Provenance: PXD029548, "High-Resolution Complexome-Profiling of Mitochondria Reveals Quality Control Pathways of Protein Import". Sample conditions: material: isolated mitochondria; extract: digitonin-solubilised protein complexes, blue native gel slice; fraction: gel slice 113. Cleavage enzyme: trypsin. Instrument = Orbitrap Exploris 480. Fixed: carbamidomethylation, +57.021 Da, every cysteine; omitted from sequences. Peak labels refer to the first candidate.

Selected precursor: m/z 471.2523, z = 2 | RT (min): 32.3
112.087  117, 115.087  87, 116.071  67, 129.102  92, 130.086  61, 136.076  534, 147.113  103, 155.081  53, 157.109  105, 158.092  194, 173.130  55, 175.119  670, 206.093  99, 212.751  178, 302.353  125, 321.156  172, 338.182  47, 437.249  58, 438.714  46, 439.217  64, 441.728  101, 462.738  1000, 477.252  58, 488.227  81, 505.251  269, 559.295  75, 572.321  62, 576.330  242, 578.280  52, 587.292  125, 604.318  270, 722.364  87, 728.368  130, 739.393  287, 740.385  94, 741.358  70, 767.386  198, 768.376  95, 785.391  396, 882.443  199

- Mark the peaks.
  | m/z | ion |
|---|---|
| 112.087 | imm R-NH3 |
| 136.076 | imm Y |
| 157.109 | y1-H2O |
| 158.092 | y1-NH3 |
| 175.119 | y1 |
| 321.156 | y2-NH3 |
| 338.182 | y2 |
| 437.249 | y3 |
| 462.738 | precursor-NH3++ |
| 477.252 | a4 |
| 488.227 | b4-NH3 |
| 505.251 | b4 |
| 587.292 | b5-NH3 |
| 604.318 | b5 |
| 728.368 | y5 |
| 767.386 | b6 |
| 768.376 | y6-NH3 |
| 785.391 | y6 |

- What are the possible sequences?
  RGYQVYR
Confidence: high, 99%
Other candidates: none close

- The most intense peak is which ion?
  The ion at m/z 462.738 is precursor-NH3++, corresponding to the whole peptide after loss of ammonia.

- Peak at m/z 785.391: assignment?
  m/z 785.391 is assigned as y6, that is, the last 6 residues (GYQVYR), charge 1+.

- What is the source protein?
  Cytochrome c1, heme protein, mitochondrial (CYT1, P07143), residues 92 to 98.